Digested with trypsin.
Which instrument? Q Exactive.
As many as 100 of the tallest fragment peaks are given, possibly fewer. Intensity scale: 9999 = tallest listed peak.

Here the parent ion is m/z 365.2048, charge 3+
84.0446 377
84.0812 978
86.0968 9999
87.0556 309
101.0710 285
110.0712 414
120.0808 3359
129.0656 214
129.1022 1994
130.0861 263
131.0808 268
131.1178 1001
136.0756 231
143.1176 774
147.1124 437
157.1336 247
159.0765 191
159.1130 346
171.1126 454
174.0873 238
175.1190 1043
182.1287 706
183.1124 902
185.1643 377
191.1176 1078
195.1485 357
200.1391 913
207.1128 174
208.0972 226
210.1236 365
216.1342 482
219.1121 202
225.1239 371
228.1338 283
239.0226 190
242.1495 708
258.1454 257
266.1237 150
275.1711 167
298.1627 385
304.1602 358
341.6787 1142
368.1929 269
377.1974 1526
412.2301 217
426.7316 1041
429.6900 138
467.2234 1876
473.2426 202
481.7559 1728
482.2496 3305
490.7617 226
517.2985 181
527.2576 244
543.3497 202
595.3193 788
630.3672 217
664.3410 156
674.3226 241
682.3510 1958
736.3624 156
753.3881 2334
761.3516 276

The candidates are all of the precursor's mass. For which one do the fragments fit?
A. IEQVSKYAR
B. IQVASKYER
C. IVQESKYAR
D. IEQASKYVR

It's B: IQVASKYER. Matching b and y ions: 2 for A, 12 for B, 4 for C and 2 for D.

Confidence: firm, 99%
Matched peaks:
175.1190 → y1
304.1602 → y2
467.2234 → y3
595.3193 → y4
298.1627 → y4^2+
682.3510 → y5
341.6787 → y5^2+
753.3881 → y6
377.1974 → y6^2+
426.7316 → y7^2+
490.7617 → y8^2+
242.1495 → b2
664.3410 → y5-H2O
736.3624 → y6-NH3
368.1929 → y6-H2O^2+
481.7559 → y8-H2O^2+
482.2496 → y8-NH3^2+
225.1239 → b2-NH3
131.0808 → int. AS-CO
143.1176 → int. VA-CO
159.0765 → int. AS
171.1126 → int. VA
200.1391 → int. QV-CO
216.1342 → int. SK
228.1338 → int. QV
258.1454 → int. VAS
84.0446 → imm(E-H2O)
84.0812 → imm(K-NH3)
86.0968 → imm(L/I)
101.0710 → imm(Q)
136.0756 → imm(Y)
Likely interfering peptide: AFNSFDHQK, charge 3, m/z 365.17; its peaks: y1 147.1124, b2 219.1121, y2 275.1711, y3 412.2301, y4 527.2576, y5 674.3226, y6 761.3516